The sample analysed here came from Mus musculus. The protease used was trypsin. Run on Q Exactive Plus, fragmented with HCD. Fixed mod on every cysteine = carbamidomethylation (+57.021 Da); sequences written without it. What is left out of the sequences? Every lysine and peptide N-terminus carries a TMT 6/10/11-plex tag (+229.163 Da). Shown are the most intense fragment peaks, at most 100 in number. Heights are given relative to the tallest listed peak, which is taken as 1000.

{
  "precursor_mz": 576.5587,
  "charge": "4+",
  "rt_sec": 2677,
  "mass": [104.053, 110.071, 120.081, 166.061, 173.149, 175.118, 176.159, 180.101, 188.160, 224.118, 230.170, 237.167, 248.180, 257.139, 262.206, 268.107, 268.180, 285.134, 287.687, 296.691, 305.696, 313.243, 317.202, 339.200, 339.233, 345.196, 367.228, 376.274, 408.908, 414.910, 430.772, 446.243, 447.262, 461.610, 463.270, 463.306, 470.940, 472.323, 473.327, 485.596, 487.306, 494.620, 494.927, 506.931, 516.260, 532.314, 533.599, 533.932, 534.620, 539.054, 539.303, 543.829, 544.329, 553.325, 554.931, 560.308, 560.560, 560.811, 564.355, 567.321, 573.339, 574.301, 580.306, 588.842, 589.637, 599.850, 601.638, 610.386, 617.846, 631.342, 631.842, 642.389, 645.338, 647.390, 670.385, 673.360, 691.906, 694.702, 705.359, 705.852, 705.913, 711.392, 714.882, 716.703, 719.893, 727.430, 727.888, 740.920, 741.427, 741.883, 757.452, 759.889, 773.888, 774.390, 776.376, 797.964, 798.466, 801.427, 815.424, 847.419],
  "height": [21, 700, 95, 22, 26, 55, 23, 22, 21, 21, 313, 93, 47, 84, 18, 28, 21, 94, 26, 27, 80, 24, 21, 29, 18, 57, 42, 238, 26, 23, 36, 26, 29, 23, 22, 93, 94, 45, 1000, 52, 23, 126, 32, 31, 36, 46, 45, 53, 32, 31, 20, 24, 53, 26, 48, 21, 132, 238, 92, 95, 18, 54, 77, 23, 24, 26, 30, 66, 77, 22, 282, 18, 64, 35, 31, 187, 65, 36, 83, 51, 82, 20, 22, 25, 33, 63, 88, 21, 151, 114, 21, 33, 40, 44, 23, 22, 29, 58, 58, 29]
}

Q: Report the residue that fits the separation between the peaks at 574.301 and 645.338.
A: The residue matching the gap of 71.037 is alanine (A), residue mass 71.037.

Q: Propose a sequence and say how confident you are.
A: DTQAMKEM(ox)HFHPK 99%

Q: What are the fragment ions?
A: 376.274 is y1, 473.327 is y2, 237.167 is y2(2+), 610.386 is y3, 305.696 is y3(2+), 757.452 is y4, 345.196 is b1, 446.243 is b2, 574.301 is b3, 645.338 is b4, 776.376 is b5, 567.321 is b6(2+), 631.842 is b7(2+), 705.359 is b8(2+), 773.888 is b9(2+), 516.260 is b9(3+), 847.419 is b10(2+), 317.202 is a1, 560.560 is parent-CH4SO(4+), 257.139 is int HF-CO, 285.134 is int HF, 487.306 is int KE, 104.053 is immonium M, 110.071 is immonium H, 120.081 is immonium F, 230.170 is intact tag, 560.811 is parent-CH4SO(4+)+i, 774.390 is b9(2+)+i

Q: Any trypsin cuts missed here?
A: Yes: after K6 (1 in all).

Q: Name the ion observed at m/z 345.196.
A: You are looking at b1 at m/z 345.196, which corresponds to the first residue (D), charge 1+.

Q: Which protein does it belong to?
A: Pyruvate carboxylase, mitochondrial (Pc, Q05920), residues 1091 to 1103; the same sequence is also encoded elsewhere (other genes: 1).

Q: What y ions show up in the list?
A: y1, y2, y3 and y4.